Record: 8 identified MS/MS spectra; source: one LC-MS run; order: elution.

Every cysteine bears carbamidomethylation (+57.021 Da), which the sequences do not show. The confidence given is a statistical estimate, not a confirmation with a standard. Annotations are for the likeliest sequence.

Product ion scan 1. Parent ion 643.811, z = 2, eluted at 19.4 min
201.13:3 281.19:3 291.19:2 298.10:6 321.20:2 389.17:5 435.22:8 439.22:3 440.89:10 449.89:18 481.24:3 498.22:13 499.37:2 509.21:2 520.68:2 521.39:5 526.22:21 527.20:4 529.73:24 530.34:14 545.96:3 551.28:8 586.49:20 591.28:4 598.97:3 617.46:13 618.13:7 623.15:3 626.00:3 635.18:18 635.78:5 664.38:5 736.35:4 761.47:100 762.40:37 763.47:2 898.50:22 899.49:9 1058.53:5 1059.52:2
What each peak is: 551.28 y5; 664.38 y6; 761.47 y7; 898.50 y8; 449.89 y8^2+; 1058.53 y9; 529.73 y9^2+; 586.49 y10^2+; 389.17 b3; 526.22 b4; 623.15 b5; 736.35 b6; 440.89 y8-18^2+; 201.13 a2; 498.22 a4; 527.20 b4 isotope; 762.40 y7 isotope; 899.49 y8 isotope; 1059.52 y9 isotope
Proposed sequence: DICHPITSSTR
Conf.: 99%
From protein: Putative septation protein SpoVG (spoVG, A0AAC9QTK1)
Protein's organism: Eubacterium limosum

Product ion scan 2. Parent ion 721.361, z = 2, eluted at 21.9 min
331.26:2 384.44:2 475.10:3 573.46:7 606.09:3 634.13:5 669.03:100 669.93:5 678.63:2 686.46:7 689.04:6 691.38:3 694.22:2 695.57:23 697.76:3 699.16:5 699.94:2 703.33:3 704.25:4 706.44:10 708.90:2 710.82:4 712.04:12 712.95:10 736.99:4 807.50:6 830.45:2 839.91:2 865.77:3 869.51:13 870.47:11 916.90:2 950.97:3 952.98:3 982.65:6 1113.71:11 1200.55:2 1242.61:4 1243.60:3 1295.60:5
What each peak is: 706.44 y6; 869.51 y7; 982.65 y8; 1113.71 y9; 1242.61 y10; 573.46 b5; 807.50 b7; 1295.60 b11; 712.04 parent-18^2+; 1243.60 y10 isotope
Proposed sequence: AKEMLYACTNIK
Conf.: 99%

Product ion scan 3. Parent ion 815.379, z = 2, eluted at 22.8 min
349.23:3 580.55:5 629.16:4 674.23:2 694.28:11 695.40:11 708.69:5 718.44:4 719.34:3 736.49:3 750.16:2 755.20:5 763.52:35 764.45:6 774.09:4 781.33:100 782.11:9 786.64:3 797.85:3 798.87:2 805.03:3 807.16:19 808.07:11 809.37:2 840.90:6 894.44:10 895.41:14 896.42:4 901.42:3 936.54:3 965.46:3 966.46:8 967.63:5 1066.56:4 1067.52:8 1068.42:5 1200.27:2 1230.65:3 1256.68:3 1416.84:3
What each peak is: 349.23 y3; 694.28 y6; 894.44 y8; 965.46 y9; 1066.56 y10; 736.49 b7; 936.54 b9; 718.44 b7-18; 807.16 parent-17^2+
Proposed sequence: LTGEYTASINCASSR
Conf.: 99%

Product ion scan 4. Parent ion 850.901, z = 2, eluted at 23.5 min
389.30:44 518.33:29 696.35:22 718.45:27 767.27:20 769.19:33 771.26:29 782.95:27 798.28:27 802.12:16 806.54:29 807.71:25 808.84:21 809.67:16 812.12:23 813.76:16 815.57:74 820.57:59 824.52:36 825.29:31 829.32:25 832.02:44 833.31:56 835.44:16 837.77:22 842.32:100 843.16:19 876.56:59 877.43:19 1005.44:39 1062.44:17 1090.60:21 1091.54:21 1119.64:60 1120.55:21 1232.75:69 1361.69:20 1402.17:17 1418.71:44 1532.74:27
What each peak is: 389.30 y3; 518.33 y4; 718.45 y6; 876.56 y8; 1005.44 y9; 1119.64 y10; 1232.75 y11; 1361.69 y12; 1418.71 y13; 1532.74 y14; 815.57 y15^2+; 696.35 b7; 806.54 y15-18^2+; 842.32 parent-18^2+; 877.43 y8 isotope; 1120.55 y10 isotope
Proposed sequence: APNGELNEGTAEEIEK
Conf.: 99%
From protein: AAA family ATPase (B2M23_08370, A0AAC9QU19)
Protein's organism: Eubacterium limosum

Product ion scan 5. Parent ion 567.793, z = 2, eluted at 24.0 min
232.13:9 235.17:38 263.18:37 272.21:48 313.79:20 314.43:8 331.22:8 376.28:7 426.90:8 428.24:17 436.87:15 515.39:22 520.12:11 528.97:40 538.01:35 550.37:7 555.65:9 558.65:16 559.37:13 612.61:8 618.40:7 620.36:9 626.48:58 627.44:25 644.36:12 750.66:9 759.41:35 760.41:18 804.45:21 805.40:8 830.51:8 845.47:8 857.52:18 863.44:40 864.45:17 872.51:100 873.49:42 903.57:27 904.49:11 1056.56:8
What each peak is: 272.21 y2; 428.24 y4; 515.39 y5; 644.36 y6; 759.41 y7; 872.51 y8; 436.87 y8^2+; 263.18 b2; 376.28 b3; 620.36 b5; 863.44 b8; 313.79 y6-18^2+; 845.47 b8-18; 235.17 a2; 558.65 parent-18^2+; 760.41 y7 isotope; 864.45 b8 isotope; 873.49 y8 isotope
Proposed sequence: YVIDESGVPR
Conf.: 99%

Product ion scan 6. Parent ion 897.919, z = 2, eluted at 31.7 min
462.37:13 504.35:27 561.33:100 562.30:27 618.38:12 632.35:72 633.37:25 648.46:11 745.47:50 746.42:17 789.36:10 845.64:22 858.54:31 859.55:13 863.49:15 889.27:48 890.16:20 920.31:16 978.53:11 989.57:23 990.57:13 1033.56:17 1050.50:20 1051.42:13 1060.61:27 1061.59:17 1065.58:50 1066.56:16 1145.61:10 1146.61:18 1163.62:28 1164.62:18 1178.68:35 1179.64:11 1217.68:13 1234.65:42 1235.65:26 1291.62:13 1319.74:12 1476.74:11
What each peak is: 504.35 y5; 561.33 y6; 632.35 y7; 745.47 y8; 858.54 y9; 989.57 y10; 1060.61 y11; 1319.74 y13; 1050.50 b9; 1163.62 b10; 1234.65 b11; 1291.62 b12; 1476.74 b14; 618.38 b5-18; 789.36 b7-17; 920.31 b8-17; 1033.56 b9-17; 1145.61 b10-18; 1146.61 b10-17; 1217.68 b11-17; 889.27 parent-18^2+; 562.30 y6 isotope; 633.37 y7 isotope; 746.42 y8 isotope; 859.55 y9 isotope; 990.57 y10 isotope; 1051.42 b9 isotope; 1061.59 y11 isotope; 1164.62 b10 isotope; 1235.65 b11 isotope
Proposed sequence: MNTECVAMLLAGGQGSR
Conf.: 99%
From protein: Glucose-1-phosphate adenylyltransferase (glgC, A0AAC9QTF4)
Protein's organism: Eubacterium limosum

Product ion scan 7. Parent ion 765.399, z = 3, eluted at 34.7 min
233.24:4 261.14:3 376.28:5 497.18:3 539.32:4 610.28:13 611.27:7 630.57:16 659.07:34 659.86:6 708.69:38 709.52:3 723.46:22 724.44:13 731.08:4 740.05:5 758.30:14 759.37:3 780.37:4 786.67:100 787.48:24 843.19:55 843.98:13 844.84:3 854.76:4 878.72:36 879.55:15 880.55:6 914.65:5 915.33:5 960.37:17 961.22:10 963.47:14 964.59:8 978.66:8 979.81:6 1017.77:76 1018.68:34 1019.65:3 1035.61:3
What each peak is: 630.57 y12^2+; 659.07 y13^2+; 708.69 y14^2+; 758.30 y15^2+; 786.67 y16^2+; 843.19 y17^2+; 878.72 y18^2+; 960.37 y19^2+; 1017.77 y20^2+; 261.14 b2; 376.28 b3; 539.32 b4; 610.28 b5; 723.46 b6; 780.37 b7; 978.66 b9; 1035.61 b10; 233.24 a2; 611.27 b5 isotope; 724.44 b6 isotope; 979.81 b9 isotope
Proposed sequence: FLDYALGVVGGDVLATGHYAQK
Conf.: 90%

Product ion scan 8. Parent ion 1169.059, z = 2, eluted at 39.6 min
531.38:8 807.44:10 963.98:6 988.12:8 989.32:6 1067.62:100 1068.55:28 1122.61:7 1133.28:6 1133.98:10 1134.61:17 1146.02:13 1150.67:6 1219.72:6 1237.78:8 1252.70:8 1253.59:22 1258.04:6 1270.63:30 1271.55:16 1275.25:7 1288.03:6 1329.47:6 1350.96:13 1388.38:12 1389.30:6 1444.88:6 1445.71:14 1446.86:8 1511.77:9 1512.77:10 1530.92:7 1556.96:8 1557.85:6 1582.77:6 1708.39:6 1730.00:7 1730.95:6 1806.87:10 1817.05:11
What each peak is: 531.38 y5; 807.44 y7; 1067.62 y9; 1237.78 y11; 1511.77 y13; 1582.77 y14; 1730.00 y15; 1817.05 y16; 1270.63 b11; 1530.92 b13; 1806.87 b15; 1219.72 y11-18; 1252.70 b11-18; 1253.59 b11-17; 1512.77 b13-18; 1068.55 y9 isotope; 1271.55 b11 isotope; 1730.95 y15 isotope
Proposed sequence: DEYISFANCGLPYYIGDVIK
Conf.: 90%

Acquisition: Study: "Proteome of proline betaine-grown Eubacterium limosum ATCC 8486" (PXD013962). Organism(s): Eubacterium limosum. Anaerobic cultures harvested at OD600 0.45; cryogrinding, RIPA and urea/thiourea lysis, TCA precipitation, trypsin digestion; 2D LC (high-pH C18, 8 fractions, then low-pH C18) on Orbitrap Fusion with CID/ETD ion-trap MS2. Experimental condition: strain: ATCC 8486; material: cells; medium: defined medium with 50 mM proline betaine; treatment: growth substrate proline betaine. The sample was digested using trypsin. The instrument in this experiment was Orbitrap Fusion. MS2 resolution: low (0.5 m/z tolerance).